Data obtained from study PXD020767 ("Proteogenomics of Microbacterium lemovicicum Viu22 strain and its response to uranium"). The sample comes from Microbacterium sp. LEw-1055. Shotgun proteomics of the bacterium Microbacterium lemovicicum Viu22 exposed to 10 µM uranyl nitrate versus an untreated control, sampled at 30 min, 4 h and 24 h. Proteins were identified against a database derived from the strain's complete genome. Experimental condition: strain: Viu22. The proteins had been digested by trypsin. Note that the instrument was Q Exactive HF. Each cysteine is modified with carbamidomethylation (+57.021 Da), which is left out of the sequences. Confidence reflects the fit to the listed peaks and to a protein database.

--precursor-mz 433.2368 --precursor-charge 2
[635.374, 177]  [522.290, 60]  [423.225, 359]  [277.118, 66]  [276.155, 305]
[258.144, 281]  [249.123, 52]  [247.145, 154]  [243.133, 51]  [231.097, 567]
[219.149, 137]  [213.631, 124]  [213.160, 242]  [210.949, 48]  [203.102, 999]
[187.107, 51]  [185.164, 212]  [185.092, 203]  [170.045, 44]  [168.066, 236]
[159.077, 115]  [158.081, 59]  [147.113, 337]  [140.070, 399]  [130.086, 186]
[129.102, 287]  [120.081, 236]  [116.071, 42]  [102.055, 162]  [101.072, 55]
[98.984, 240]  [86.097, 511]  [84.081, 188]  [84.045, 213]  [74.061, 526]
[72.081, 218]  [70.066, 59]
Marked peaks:
m/z 147.113: y1
m/z 276.155: y2
m/z 423.225: y3
m/z 522.290: y4
m/z 635.374: y5
m/z 231.097: b2
m/z 129.102: y1-H2O
m/z 130.086: y1-NH3
m/z 258.144: y2-H2O
m/z 74.061: a1
m/z 203.102: a2
m/z 185.164: int(IV-CO)
m/z 213.160: int(IV)
m/z 219.149: int(VF-CO)
m/z 243.133: int(EI)
m/z 247.145: int(VF)
m/z 249.123: int(FE-CO)
m/z 277.118: int(FE)
m/z 72.081: immonium V
m/z 84.045: immonium E-H2O
m/z 84.081: immonium K-NH3
m/z 86.097: immonium L/I
m/z 102.055: immonium E
m/z 120.081: immonium F
Best hit: TEIVFEK 99%
Modifications: none; Formula: C40H64N8O13; Calculated monoisotopic mass: 864.4593 Da; Precursor mass error: -0.3 ppm; Explained intensity: 80%; Bonds covered: 5 of 6; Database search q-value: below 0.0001